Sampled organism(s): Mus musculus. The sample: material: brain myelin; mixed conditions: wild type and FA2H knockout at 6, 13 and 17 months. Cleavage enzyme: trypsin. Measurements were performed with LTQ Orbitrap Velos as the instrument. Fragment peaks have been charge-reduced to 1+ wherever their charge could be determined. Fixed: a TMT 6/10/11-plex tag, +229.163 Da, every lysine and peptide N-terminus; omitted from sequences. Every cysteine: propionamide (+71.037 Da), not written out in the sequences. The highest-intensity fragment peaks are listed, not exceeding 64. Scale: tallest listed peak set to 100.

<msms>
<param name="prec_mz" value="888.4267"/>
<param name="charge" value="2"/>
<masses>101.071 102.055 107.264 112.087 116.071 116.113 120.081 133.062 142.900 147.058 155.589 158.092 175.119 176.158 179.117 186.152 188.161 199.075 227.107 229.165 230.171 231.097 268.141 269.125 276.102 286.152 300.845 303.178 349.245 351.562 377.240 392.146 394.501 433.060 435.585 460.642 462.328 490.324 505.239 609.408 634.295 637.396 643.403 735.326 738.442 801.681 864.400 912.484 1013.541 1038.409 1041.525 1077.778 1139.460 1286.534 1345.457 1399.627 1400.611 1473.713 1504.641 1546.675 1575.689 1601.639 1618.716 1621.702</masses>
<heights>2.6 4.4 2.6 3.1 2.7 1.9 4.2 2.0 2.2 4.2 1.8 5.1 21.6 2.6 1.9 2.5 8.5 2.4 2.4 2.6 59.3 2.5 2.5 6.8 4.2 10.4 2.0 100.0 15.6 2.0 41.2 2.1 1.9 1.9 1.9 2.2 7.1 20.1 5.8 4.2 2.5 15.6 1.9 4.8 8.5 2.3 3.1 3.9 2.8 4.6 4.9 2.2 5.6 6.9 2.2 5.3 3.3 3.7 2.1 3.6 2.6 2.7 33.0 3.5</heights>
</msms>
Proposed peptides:
* FLFTCETESDQR	99%
Modified residues: only the fixed ones; Molecular formula: C74[13C]4H119N18[15N]O26S; Share of listed intensity explained: 74%; Protein's organism: Mus musculus; Residues the ladder does not order: T7-E8, S9-D10
Fragment matches:
| m/z | ion |
|---|---|
| 101.071 | immonium Q |
| 102.055 | immonium E |
| 112.087 | immonium R-NH3 |
| 120.081 | immonium F |
| 158.092 | y(1)-NH3 |
| 175.119 | y(1) |
| 230.171 | intact tag |
| 231.097 | int. ET |
| 276.102 | int. TC |
| 286.152 | y(2)-NH3 |
| 303.178 | y(2) |
| 349.245 | a(1) |
| 377.240 | b(1) |
| 462.328 | a(2) |
| 490.324 | b(2) |
| 505.239 | y(4) |
| 609.408 | a(3) |
| 637.396 | b(3) |
| 735.326 | y(6) |
| 738.442 | b(4) |
| 912.484 | b(5) |
| 1013.541 | a(6) |
| 1038.409 | y(8) |
| 1041.525 | b(6) |
| 1139.460 | y(9) |
| 1286.534 | y(10) |
| 1399.627 | y(11) |